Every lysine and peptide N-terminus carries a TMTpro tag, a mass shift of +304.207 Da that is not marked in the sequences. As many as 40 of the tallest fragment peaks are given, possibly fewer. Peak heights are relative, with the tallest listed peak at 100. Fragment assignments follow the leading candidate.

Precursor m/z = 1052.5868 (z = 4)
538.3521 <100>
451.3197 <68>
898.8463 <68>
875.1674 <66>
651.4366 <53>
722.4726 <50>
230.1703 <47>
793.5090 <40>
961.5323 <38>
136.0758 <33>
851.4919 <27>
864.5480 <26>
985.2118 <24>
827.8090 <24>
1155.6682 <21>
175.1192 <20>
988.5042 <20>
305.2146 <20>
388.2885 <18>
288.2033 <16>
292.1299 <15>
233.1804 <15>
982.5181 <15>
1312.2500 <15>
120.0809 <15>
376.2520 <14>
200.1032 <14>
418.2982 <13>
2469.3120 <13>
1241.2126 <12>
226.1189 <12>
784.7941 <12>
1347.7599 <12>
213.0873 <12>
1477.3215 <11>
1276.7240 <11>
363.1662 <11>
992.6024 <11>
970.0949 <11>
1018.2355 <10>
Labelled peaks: 451.3197 = y(1)+ +K, 538.3521 = y(2)+ +S, 651.4366 = y(3)+ +L, 722.4726 = y(4)+ +A, 793.5090 = y(5)+ +A, 864.5480 = y(6)+ +A, 992.6024 = y(7)+ +Q, 1155.6682 = y(8)+ +Y, 376.2520 = b(1)+ +A, 970.0949 = b(10)++, 784.7941 = b(14)+++, 1241.2126 = b(15)++ +E, 827.8090 = b(15)+++, 1276.7240 = b(16)++ +A, 851.4919 = b(16)+++, 1312.2500 = b(17)++ +A, 875.1674 = b(17)+++, 1347.7599 = b(18)++ +A, 898.8463 = b(18)+++, 961.5323 = b(20)+++ +MG, 1477.3215 = b(21)++ +A, 985.2118 = b(21)+++, 1018.2355 = b(22)+++ +V, 200.1032 = internal QA, 292.1299 = internal YQ, 363.1662 = internal YQA, 136.0758 = imm. Y, 305.2146 = whole tag
Hits:
1. AVGKEELGKNINADEAAAMGAVYQAAALSK (99%)
Modified residues: only the fixed ones
Calculated monoisotopic mass: 4206.3465 Da
Precursor mass error: -6.7 ppm
Explained intensity: 79%
Backbone bonds with an ion: 17 of 29
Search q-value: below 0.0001
From protein: Hypoxia up-regulated protein 1 (HYOU1, Q9Y4L1)
Species: Homo sapiens
Precursor neutral mass: 4206.318 Da
Stretches of unproven order: V2-N10, I11-D14, M19-G20

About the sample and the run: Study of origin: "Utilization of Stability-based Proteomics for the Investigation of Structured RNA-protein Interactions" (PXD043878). The sample is from Homo sapiens. Digestion: trypsin. The peptide ions were fragmented by HCD; the mass spectrometer was Orbitrap Exploris 480.